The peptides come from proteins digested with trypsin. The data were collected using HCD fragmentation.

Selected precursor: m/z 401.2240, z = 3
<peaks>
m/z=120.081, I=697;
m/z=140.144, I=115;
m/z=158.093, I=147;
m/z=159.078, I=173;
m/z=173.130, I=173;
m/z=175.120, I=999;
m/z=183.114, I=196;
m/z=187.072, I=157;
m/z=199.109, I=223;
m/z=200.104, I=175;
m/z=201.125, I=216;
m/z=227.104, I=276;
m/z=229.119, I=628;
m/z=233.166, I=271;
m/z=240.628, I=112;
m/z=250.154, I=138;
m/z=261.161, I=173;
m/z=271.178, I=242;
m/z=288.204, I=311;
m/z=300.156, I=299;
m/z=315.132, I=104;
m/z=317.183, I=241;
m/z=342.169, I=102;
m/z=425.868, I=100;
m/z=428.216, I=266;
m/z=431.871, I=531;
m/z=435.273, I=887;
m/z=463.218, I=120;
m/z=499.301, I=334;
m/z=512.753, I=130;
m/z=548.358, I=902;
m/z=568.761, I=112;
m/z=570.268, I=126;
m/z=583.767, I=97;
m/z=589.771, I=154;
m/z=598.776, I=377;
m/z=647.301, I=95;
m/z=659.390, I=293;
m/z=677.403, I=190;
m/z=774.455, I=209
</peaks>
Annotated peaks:
y(1) +R	175.120
y(2) +I	288.204
y(3) +F	435.273
y(4) +L	548.358
y(5) +E	677.403
y(6) +P	774.455
b(2) +LD	229.119
b(3) +A	300.156
b(4) +Q	428.216
y(1)-NH3	158.093
y(2)-NH3	271.178
y(5)-H2O	659.390
a(2)	201.125
DA-CO internal	159.078
DA internal	187.072
PE-CO internal	199.109
AQ internal	200.104
PE internal	227.104
LF-CO internal	233.166
LF internal	261.161
DAQ internal	315.132
immonium F	120.081
Peptide call: LDAQPELFIR - 99%
Modified residues: none | Chemical formula: C55H88N14O16 | Theoretical neutral mass: 1200.6503 Da | Error: -0.1 ppm | Bond coverage: 8 of 9 | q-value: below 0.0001 | Order not fixed by the main ion series: L1-D2